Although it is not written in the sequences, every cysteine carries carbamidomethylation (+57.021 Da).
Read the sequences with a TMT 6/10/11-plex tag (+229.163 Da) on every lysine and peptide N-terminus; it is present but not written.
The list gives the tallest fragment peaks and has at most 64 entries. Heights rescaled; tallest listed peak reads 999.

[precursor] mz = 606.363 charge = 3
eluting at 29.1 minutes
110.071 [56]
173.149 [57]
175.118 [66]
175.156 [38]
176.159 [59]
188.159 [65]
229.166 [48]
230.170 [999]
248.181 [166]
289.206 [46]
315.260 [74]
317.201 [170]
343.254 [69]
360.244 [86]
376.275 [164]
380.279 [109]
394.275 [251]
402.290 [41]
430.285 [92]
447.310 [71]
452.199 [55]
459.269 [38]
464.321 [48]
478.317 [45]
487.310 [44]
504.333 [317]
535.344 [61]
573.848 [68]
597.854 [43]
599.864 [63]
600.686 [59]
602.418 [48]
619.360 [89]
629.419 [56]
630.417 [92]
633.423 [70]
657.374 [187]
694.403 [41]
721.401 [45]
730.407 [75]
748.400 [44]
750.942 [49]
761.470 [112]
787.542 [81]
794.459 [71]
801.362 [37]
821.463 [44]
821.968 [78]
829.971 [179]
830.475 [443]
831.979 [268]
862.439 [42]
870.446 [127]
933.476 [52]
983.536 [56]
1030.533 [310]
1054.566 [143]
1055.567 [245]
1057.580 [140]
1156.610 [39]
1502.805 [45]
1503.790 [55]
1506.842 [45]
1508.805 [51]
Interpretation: SLKPANEDQK
Match probability: 0.99
PTMs: only the fixed ones
Molecular formula: C71[13C]12H140N17[15N]3O24
Theoretical neutral mass: 1816.0663 Da
From protein: 60 kDa heat shock protein, mitochondrial (Hspd1, P63038)
Protein positions: 453-462
Species: Mus musculus
Measured neutral mass: 1816.067 Da
Order not shown by the fragments: none
Fragment matches: 376.275 y1 | 504.333 y2 | 619.360 y3 | 748.400 y4 | 862.439 y5 | 933.476 y6 | 1030.533 y7 | 694.403 y8^2 | 750.942 y9^2 | 317.201 b1 | 430.285 b2 | 787.542 b3 | 394.275 b3^2 | 478.317 b5^2 | 535.344 b6^2 | 599.864 b7^2 | 657.374 b8^2 | 721.401 b9^2 | 487.310 y2-NH3 | 289.206 a1 | 402.290 a2 | 600.686 precursor-NH3^3 | 230.170 cleaved tag

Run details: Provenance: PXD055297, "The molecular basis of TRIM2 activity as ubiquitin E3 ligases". Species listed for the study: Homo sapiens and Mus musculus. Recorded for this sample: method: TMT isobaric labelling, high pH reversed-phase fractionation, nanoLC-MS/MS DDA; fraction: fraction 3. Protein digestion was performed with trypsin. Fragment ions were generated by HCD.